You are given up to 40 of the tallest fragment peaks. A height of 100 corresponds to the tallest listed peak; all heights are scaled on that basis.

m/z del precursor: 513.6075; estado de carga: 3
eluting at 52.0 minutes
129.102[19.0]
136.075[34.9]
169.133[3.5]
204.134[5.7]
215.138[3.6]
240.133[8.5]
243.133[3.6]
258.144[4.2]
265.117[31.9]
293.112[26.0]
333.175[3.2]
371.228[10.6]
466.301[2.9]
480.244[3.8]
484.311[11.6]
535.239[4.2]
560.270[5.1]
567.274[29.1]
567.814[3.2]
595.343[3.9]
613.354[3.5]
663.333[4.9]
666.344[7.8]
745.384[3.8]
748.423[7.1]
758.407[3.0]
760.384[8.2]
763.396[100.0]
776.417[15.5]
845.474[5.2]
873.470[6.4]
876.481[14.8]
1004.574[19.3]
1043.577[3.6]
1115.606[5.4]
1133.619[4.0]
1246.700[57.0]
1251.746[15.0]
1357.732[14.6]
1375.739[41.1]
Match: YEIEKIPVSFEKG, probability 0.99
Calculated monoisotopic mass: 1537.8028 Da
Error: -1.4 ppm
Intensity explained: 89%
Bond coverage: 11 of 12
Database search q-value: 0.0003
Source protein: Apolipoprotein D (APOD, Q32KY0)
Position in protein: 47-59
Species: Bos taurus
Order not fixed by the main ion series: K12-G13
Annotated peaks:
136.075 → Y immonium
204.134 → y2+
215.138 → int. EI-CO
240.133 → int. EK-H2O
243.133 → int. EI
258.144 → int. EK
265.117 → a2+
293.112 → b2+
333.175 → y3+
371.228 → int. IEK
480.244 → y4+
484.311 → int. IEKI
535.239 → b4+
560.270 → int. PVSFE
567.274 → y5+
663.333 → b5+
666.344 → y6+
745.384 → y7-H2O+
748.423 → a6+
758.407 → b6-H2O+
763.396 → y7+
776.417 → b6+
845.474 → a7+
873.470 → b7+
876.481 → y8+
1004.574 → y9+
1115.606 → y10-H2O+
1133.619 → y10+
1246.700 → y11+
1357.732 → y12-H2O+
1375.739 → y12+

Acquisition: Organism: Bos taurus. The peptides went into the measurement without being digested by a protease.